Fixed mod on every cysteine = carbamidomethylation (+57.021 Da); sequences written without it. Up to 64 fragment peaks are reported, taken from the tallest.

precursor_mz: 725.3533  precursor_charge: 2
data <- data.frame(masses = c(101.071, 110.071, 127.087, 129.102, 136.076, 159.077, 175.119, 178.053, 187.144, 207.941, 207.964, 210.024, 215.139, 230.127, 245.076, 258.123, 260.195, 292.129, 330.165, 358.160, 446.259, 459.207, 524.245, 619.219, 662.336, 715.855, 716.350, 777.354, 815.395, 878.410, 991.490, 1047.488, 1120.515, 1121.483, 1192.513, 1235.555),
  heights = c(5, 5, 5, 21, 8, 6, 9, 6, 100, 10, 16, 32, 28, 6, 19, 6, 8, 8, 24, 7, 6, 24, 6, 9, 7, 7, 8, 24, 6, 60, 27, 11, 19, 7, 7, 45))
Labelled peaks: 187.144 (a2) | 878.410 (y8) | 1235.555 (y11) | 215.139 (b2) | 991.490 (y9) | 330.165 (b3) | 777.354 (y7) | 459.207 (b4) | 129.102 (y1-H2O) | 245.076 (internal-DE) | 716.350 (precursor-H2O++) | 260.195 (y2) | 358.160 (internal-LDE) | 662.336 (y6) | 446.259 (y4)
Peptide call: TLDEITDTDADIK
ID confidence: near certain, 99%
Formula: C60H100N14O27
Calculated mass: 1448.6882 Da
Error: +2.6 ppm
Explained intensity: 68%
Bonds covered: 8 of 12
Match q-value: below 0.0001
Protein: L-ectoine synthase (ectC, A0A9R0P6V4)
Measured neutral mass: 1448.692 Da
Residues the ladder does not order: T1-L2, T8-D9, A10-D11, I12-K13

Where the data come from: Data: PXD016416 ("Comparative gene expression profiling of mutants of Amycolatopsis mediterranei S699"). Sample source (organism): Amycolatopsis mediterranei S699. Digestion protease: trypsin. Instrument = Q Exactive.